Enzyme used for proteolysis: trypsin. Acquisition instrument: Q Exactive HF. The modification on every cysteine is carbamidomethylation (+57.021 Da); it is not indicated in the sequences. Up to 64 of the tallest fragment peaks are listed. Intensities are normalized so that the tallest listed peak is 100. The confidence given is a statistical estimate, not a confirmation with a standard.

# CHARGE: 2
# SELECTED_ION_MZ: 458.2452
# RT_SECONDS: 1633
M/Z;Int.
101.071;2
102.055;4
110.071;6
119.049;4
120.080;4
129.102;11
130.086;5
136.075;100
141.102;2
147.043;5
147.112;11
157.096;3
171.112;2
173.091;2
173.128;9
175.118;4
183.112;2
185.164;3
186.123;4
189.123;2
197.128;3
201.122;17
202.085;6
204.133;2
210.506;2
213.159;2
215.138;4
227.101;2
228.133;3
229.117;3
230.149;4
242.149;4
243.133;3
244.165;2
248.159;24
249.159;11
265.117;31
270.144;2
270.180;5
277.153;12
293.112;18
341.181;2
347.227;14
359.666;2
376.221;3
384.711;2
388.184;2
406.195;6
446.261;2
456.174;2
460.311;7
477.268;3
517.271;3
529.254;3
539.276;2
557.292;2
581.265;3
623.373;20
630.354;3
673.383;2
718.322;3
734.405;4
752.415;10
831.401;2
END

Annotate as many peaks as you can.
y1 +K	147.112
y2 +T	248.159
y3 +V	347.227
y4 +L	460.311
y5 +Y	623.373
y6 +E	752.415
b2 +YE	293.112
b3 +Y	456.174
y1-H2O	129.102
y1-NH3	130.086
y2-H2O	230.149
y6-H2O	734.405
a2	265.117
int. VT-CO	173.128
int. VT-H2O	183.112
int. LV-CO	185.164
int. VT	201.122
int. LV	213.159
int. YL-CO	249.159
int. YL	277.153
int. YLV	376.221
int. EYL-H2O	388.184
int. EYL	406.195
int. YLVT	477.268
imm E	102.055
imm Y	136.075

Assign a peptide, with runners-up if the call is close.
YEYLVTK
Match confidence: 0.99

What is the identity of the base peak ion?
m/z 136.075, ion imm Y, the immonium ion of tyrosine.

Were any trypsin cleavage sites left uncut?
None.

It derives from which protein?
Ectonucleoside triphosphate diphosphohydrolase 1-like (LOC116307079, A0A6P8IZV8, Actinia tenebrosa), residues 237 to 243; it is shared, with other genes numbering 1.